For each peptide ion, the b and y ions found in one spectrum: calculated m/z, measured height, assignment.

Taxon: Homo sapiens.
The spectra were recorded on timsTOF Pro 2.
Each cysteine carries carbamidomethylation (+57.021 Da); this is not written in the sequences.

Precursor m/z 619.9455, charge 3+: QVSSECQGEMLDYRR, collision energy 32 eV
- (247.6453, 51) "y3 2+"
- (491.7424, 40) "y7 2+"
- (494.2834, 32) "y3"
- (520.2531, 47) "y8 2+"
- (584.2824, 12) "y9 2+"
- (609.3104, 36) "y4"
- (664.2977, 100) "y10 2+"
- (728.8190, 23) "y11 2+"
- (772.3350, 34) "y12 2+"
- (815.8511, 28) "y13 2+"
- (853.4349, 36) "y6"
- (1039.4989, 16) "y8"

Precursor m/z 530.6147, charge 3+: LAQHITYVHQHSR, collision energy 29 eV
- (399.2099, 40) "y3"
- (450.2459, 11) "b4"
- (514.2570, 36) "y8 2+"
- (527.2685, 32) "y4"
- (563.3300, 53) "b5"
- (570.7991, 25) "y9 2+"
- (639.3286, 76) "y10 2+"
- (664.3274, 100) "y5"
- (763.3958, 28) "y6"
- (926.4591, 55) "y7"
- (926.5095, 25) "b8"
- (1027.5068, 12) "y8"

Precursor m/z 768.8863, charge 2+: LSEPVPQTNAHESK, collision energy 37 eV
- (330.1660, 18) "b3"
- (427.2187, 100) "b4"
- (500.2463, 8) "y4"
- (526.2871, 37) "b5"
- (1011.4854, 59) "y9"
- (1110.5538, 9) "y10"
- (1207.6066, 57) "y11"

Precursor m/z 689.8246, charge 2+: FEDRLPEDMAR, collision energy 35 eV
- (377.1966, 100) "y3"
- (492.2235, 31) "y4"
- (548.2463, 41) "b4"
- (661.3304, 15) "b5"
- (718.3188, 77) "y6"
- (831.4029, 11) "y7"
- (887.4258, 12) "b7"
- (1002.4527, 44) "b8"
- (1133.4932, 25) "b9"

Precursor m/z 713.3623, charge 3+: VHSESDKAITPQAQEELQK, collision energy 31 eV
- (237.1346, 13) "b2"
- (275.1714, 4) "y2"
- (324.1666, 26) "b3"
- (388.2554, 14) "y3"
- (392.1852, 12) "b7 2+"
- (423.2218, 8) "y7 2+"
- (427.7038, 20) "b8 2+"
- (453.2092, 15) "b4"
- (484.2458, 23) "b9 2+"
- (487.2511, 8) "y8 2+"
- (517.2980, 15) "y4"
- (534.7697, 28) "b10 2+"
- (535.7775, 100) "y9 2+"
- (540.2413, 13) "b5"
- (583.2960, 5) "b11 2+"
- (586.3013, 24) "y10 2+"
- (642.8433, 7) "y11 2+"
- (646.3406, 9) "y5"
- (647.3253, 37) "b12 2+"
- (655.2682, 10) "b6"
- (678.3619, 5) "y12 2+"
- (682.8439, 13) "b13 2+"
- (742.4094, 5) "y13 2+"
- (746.8732, 18) "b14 2+"
- (774.3992, 15) "y6"
- (783.3632, 11) "b7"
- (799.9229, 4) "y14 2+"
- (811.3945, 9) "b15 2+"
- (843.4388, 8) "y15 2+"
- (845.4363, 14) "y7"
- (854.4003, 7) "b8"
- (875.9158, 9) "b16 2+"
- (907.9601, 17) "y16 2+"
- (932.4578, 5) "b17 2+"
- (951.4762, 46) "y17 2+"
- (967.4843, 9) "b9"
- (973.4949, 6) "y8"
- (996.4871, 6) "b18 2+"
- (1020.0056, 8) "y18 2+"
- (1068.5320, 29) "b10"
- (1070.5476, 40) "y9"
- (1171.5953, 17) "y10"
- (1284.6794, 8) "y11"
- (1355.7166, 2) "y12"

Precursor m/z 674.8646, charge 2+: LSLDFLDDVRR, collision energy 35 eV
- (429.2344, 38) "b4"
- (430.2885, 64) "y3"
- (545.3154, 18) "y4"
- (660.3423, 44) "y5"
- (773.4265, 59) "y6"
- (804.4138, 38) "b7"
- (920.4948, 42) "y7"
- (1018.5092, 64) "b9"
- (1035.5217, 100) "y8"

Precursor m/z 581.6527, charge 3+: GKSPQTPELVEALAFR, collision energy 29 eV
- (273.1557, 23) "b3"
- (393.2245, 27) "y3"
- (469.7507, 100) "b9 2+"
- (498.2671, 11) "b5"
- (506.3085, 26) "y4"
- (524.2953, 11) "y9 2+"
- (572.8217, 40) "y10 2+"
- (577.3456, 23) "y5"
- (599.3148, 94) "b6"
- (706.3882, 39) "y6"
- (805.4567, 27) "y7"
- (825.4101, 26) "b8"
- (918.5407, 53) "y8"
- (938.4942, 30) "b9"
- (1144.6361, 28) "y10"

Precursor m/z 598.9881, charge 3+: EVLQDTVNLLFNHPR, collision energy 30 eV
- (229.1183, 26) "b2"
- (335.6746, 88) "y5 2+"
- (342.2024, 89) "b3"
- (409.2306, 100) "y3"
- (448.7587, 11) "y7 2+"
- (505.7802, 79) "y8 2+"
- (523.2736, 57) "y4"
- (555.3143, 82) "y9 2+"
- (585.2878, 27) "b5"
- (605.8382, 47) "y10 2+"
- (663.3517, 72) "y11 2+"
- (670.3420, 99) "y5"
- (686.3356, 36) "b6"
- (727.3810, 56) "y12 2+"
- (783.4260, 75) "y6"
- (783.9230, 22) "y13 2+"
- (896.5101, 40) "y7"
- (899.4469, 40) "b8"
- (1010.5530, 43) "y8"
- (1012.5309, 52) "b9"
- (1109.6215, 97) "y9"
- (1210.6691, 70) "y10"
- (1325.6960, 26) "y11"